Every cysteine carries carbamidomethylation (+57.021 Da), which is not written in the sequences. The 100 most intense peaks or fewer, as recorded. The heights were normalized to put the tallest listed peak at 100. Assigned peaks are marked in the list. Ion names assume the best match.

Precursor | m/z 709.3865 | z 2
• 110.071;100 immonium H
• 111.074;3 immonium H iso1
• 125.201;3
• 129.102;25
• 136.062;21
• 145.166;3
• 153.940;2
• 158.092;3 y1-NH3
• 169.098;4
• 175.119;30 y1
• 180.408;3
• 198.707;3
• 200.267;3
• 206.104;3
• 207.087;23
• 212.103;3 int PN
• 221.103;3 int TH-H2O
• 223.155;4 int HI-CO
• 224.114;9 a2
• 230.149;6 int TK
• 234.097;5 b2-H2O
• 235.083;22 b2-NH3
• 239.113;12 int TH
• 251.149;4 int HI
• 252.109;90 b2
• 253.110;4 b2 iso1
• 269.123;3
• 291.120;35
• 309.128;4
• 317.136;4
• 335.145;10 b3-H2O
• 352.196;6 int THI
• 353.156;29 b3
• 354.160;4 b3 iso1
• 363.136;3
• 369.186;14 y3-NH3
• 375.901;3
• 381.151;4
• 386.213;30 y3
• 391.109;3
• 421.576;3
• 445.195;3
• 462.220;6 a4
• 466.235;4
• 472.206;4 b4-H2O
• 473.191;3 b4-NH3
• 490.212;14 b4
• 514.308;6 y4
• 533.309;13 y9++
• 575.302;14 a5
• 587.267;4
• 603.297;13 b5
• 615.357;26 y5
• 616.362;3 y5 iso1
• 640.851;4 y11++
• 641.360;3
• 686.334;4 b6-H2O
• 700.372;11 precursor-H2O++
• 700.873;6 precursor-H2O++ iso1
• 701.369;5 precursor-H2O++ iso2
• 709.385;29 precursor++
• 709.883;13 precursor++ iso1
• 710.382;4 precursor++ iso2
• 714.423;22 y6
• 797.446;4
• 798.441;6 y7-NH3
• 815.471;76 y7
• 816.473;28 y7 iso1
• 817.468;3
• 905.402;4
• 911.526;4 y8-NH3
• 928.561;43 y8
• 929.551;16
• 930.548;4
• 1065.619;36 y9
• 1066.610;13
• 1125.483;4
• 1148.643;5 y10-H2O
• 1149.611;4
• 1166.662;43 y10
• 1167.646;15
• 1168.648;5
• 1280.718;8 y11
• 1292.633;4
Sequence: HNTHITVTKPNR (prob. 0.99)
Calculated mass: 1416.7586 Da; Share of listed intensity explained: 78%; Backbone bonds with an ion: 10 of 11; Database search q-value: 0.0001; Organism: Neurospora crassa

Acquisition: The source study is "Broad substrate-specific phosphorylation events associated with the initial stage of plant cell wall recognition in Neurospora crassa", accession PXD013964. The biological material was derived from Neurospora crassa. Conditions of this sample: strain: FGSC 2489; genotype: wild type; medium: Vogel's salts, pre-grown on 2% sucrose; treatment: glucomannodextrins; dose: 2 mM; time: 2 minute. The peptides result from digestion with trypsin. What were the spectra measured on? Q Exactive.